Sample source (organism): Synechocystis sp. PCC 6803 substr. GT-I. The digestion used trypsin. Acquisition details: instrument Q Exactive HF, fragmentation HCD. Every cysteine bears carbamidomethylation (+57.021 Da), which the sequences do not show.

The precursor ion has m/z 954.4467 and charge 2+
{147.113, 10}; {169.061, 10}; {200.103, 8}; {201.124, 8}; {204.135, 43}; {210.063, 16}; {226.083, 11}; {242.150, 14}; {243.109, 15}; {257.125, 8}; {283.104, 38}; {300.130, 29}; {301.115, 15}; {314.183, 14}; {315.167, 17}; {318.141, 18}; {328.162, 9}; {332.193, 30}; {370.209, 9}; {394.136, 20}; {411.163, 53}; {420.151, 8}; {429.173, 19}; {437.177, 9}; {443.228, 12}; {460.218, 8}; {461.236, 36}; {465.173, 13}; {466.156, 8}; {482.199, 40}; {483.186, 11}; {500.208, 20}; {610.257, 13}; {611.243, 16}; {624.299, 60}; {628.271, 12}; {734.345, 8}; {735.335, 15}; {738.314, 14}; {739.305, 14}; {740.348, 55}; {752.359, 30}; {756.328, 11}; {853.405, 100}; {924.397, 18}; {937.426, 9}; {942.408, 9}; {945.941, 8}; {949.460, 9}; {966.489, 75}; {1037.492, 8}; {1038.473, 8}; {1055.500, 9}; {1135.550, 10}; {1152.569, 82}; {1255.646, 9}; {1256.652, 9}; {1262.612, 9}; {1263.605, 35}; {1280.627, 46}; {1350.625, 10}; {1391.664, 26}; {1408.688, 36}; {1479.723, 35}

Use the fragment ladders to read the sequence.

The precursor at m/z 954.4467, charge 2+, has a neutral mass of 1906.879 Da.

Start at 19.018 (water plus a proton) and follow the y series from the C-terminus:
y1 147.113: +128.095 = K
y2 204.135: +57.022 = G
y3 332.193: +128.058 = Q
y4 461.236: +129.043 = E
y5 624.299: +163.063 = Y
y6 752.359: +128.060 = Q
y7 853.405: +101.046 = T
y8 966.489: +113.084 = L/I
y9 1152.569: +186.080 = W
y10 1280.627: +128.058 = Q
y11 1408.688: +128.061 = Q
y12 1479.723: +71.035 = A
Mass difference, last y ion to MH+: 428.16 = an unassigned stretch

From a start of one proton (1.007), the b ions read from the N-terminal end:
b(n) 301.115: +300.108 = a gap that fits H + Y, or N + W (order open)
b(n) 429.173: +128.058 = Q
b(n) 500.208: +71.035 = A
b(n) 628.271: +128.063 = Q
b(n) 756.328: +128.057 = Q
b(n) 942.408: +186.080 = W
b(n) 1055.500: +113.092 = L/I

Reading, N- to C-terminus: [300.108]QAQQWLTQYEQGK (unresolved stretches are given as masses). Leu and Ile weigh the same, so both are written L.

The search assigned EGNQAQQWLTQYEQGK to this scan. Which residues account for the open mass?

EGN accounts for the 300.108 gap (calc. 300.107).
Peptide mass: 1906.881 Da (calculated).

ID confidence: confident, 99%
Assigned peaks: {"147.113": "y1", "204.135": "y2", "332.193": "y3", "461.236": "y4", "624.299": "y5", "752.359": "y6", "853.405": "y7", "966.489": "y8", "1152.569": "y9", "1280.627": "y10", "1408.688": "y11", "1479.723": "y12", "301.115": "b3", "429.173": "b4", "500.208": "b5", "628.271": "b6", "756.328": "b7", "942.408": "b8", "1055.500": "b9", "314.183": "y3-H2O", "315.167": "y3-NH3", "443.228": "y4-H2O", "734.345": "y6-H2O", "735.335": "y6-NH3", "949.460": "y8-NH3", "1135.550": "y9-NH3", "1262.612": "y10-H2O", "1263.605": "y10-NH3", "1391.664": "y11-NH3", "169.061": "b2-H2O", "283.104": "b3-H2O", "411.163": "b4-H2O", "482.199": "b5-H2O", "483.186": "b5-NH3", "610.257": "b6-H2O", "611.243": "b6-NH3", "738.314": "b7-H2O", "739.305": "b7-NH3", "924.397": "b8-H2O", "1038.473": "b9-NH3", "945.941": "parent-NH3++", "200.103": "int(QA)", "243.109": "int(NQ)", "257.125": "int(QQ)", "300.130": "int(GNQ)", "328.162": "int(QAQ)"}